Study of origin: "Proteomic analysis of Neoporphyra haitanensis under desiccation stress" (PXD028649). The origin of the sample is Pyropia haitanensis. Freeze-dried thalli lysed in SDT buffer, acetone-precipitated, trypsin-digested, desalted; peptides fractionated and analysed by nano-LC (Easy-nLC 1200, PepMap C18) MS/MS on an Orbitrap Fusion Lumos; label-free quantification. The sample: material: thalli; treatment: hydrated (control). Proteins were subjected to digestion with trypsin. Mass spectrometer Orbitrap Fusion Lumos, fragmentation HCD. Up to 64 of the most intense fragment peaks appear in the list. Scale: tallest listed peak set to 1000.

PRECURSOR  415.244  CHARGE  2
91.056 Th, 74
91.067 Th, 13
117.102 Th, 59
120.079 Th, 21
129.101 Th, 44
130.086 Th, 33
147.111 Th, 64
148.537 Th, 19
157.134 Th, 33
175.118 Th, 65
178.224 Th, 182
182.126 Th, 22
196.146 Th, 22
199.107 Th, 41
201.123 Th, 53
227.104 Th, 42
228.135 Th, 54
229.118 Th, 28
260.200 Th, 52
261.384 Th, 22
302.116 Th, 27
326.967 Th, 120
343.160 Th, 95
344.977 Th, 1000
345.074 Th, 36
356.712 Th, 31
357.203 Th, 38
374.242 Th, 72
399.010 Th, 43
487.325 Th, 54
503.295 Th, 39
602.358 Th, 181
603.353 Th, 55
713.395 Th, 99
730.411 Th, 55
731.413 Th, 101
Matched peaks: y1 +K (147.111); y2 +L (260.200); y3 +N (374.242); y4 +I (487.325); y5 +D (602.358); y6 +Q (730.411); b2 +VQ (228.135); b3 +D (343.160); y1-H2O (129.101); y1-NH3 (130.086); y6-NH3 (713.395)
Ranking:
  VQDINLK | 0.99
Molecular formula: C36H64N10O12
Calculated mass: 828.4705 Da
Intensity explained: 27%
Backbone bonds with an ion: 6 of 6
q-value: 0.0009
Measured neutral mass: 828.473 Da
Order not fixed by the main ion series: none